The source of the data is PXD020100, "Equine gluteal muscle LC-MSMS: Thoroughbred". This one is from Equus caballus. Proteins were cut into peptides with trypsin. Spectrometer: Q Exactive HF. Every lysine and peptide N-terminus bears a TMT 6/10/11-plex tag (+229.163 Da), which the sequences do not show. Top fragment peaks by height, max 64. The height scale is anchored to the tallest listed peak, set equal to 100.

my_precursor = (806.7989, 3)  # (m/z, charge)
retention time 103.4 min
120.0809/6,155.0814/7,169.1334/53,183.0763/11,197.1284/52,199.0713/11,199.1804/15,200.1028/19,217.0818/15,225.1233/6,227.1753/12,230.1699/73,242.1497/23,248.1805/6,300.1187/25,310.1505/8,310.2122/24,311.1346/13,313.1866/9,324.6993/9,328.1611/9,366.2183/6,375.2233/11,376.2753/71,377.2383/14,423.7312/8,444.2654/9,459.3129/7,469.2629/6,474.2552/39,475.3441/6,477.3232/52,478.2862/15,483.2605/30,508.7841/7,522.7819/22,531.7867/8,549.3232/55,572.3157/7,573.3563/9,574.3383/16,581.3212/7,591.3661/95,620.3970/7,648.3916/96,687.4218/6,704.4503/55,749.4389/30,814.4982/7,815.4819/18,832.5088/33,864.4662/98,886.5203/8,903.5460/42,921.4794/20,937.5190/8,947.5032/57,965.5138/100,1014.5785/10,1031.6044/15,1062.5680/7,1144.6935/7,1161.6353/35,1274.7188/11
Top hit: FTAVTDTPVLLQAQLNTK (confidence 99%)
PTMs: only the fixed ones
Cleavages seen: 17 of 17
From protein: Nebulin (NEB, F6U1P4)
Organism: Equus caballus
Stretches of unproven order: none
Marked peaks: 120.0809 [F immonium], 169.1334 [int. PV-CO], 197.1284 [int. PV], 199.0713 [int. TD-H2O], 199.1804 [int. LL-CO], 200.1028 [int. QA], 217.0818 [int. TD], 227.1753 [int. LL], 230.1699 [whole tag], 242.1497 [int. LQ], 310.2122 [int. PVL], 313.1866 [int. LQA], 328.1611 [int. QAQ], 376.2753 [y1], 377.2383 [b1], 459.3129 [y2-H2O], 477.3232 [y2], 478.2862 [b2], 549.3232 [b3], 573.3563 [y3-H2O], 574.3383 [y3-NH3], 591.3661 [y3], 620.3970 [a4], 648.3916 [b4], 687.4218 [y4-NH3], 704.4503 [y4], 749.4389 [b5], 814.4982 [y5-H2O], 815.4819 [y5-NH3], 832.5088 [y5], 864.4662 [b6], 886.5203 [y6-NH3], 903.5460 [y6], 937.5190 [a7], 947.5032 [b7-H2O], 965.5138 [b7], 1014.5785 [y7-NH3], 1031.6044 [y7], 1062.5680 [b8], 1144.6935 [y8], 1161.6353 [b9], 1274.7188 [b10]